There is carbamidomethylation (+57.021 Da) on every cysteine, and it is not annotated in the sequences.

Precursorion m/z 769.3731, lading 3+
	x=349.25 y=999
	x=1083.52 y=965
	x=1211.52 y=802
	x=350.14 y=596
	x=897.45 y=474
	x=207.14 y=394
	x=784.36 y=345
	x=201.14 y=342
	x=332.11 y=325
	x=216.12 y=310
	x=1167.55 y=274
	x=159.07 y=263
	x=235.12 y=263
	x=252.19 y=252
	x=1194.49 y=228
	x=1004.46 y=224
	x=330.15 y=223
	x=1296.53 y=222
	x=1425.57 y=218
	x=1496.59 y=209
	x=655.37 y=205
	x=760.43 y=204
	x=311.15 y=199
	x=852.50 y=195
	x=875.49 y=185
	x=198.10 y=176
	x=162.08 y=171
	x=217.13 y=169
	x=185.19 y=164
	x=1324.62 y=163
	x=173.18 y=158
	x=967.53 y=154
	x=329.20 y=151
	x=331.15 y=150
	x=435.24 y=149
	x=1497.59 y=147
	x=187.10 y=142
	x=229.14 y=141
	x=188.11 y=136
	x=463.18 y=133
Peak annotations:
* 349.25 = y3
* 207.14 = a2
* 332.11 = b3-18
* 1167.55 = y10
* 235.12 = b2
* 252.19 = y2
* 1004.46 = y9
* 1296.53 = y11
* 1425.57 = y12
* 1496.59 = y13
* 655.37 = y6-18
* 760.43 = y7
* 875.49 = y8
* 435.24 = a4
* 1497.59 = y13 iso1
* 463.18 = b4
Rank 1: FSDLFSLAEEYEDSSTK(+8)PPK(+8)
Est. probability: 99%
Calculated monoisotopic mass: 2305.0973 Da
Precursor mass error: +0.1 ppm
Matched intensity: 39%
Protein's organism: Homo sapiens
Order not shown by the fragments: F1-S2, D3-L4, F5-L7, S14-K17, P19-K20

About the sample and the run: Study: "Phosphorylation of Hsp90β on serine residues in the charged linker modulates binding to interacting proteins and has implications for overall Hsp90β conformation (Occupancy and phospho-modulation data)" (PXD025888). The sample is from Homo sapiens. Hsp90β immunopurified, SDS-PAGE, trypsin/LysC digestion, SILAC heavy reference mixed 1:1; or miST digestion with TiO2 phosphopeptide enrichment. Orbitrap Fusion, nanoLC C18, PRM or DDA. Acquisition instrument: Orbitrap Fusion. Expect fragment mass errors of up to 0.5 m/z.